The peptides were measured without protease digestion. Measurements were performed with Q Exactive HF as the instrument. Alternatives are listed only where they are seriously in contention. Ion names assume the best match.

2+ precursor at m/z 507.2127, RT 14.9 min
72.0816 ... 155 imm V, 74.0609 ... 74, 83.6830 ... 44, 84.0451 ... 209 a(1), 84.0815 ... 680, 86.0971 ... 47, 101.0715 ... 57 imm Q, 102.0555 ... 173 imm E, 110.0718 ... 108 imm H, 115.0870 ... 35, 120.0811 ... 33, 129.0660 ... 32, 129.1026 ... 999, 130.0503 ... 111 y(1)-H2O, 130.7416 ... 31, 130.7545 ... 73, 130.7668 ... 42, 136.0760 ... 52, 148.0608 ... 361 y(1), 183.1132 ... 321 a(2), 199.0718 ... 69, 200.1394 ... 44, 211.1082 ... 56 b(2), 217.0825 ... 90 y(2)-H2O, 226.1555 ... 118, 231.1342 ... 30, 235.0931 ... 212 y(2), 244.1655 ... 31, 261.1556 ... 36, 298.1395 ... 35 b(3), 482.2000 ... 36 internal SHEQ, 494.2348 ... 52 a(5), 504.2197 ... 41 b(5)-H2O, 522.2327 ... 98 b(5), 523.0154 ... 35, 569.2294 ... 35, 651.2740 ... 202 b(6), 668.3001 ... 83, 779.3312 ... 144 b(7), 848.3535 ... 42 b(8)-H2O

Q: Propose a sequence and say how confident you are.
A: [-17.0265]-QVSSHEQSE
Reliability: confident
Other candidates: none

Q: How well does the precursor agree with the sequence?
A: The m/z calculates to 507.2122, so the error is +1.1 ppm.

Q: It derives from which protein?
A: Filaggrin (FLG, P20930), residues 1444 to 1452.

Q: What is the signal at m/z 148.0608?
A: The signal at m/z 148.0608 corresponds to y(1), namely the last residue (E), charge 1+.

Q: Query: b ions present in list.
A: b2, b3, b5, b6 and b7.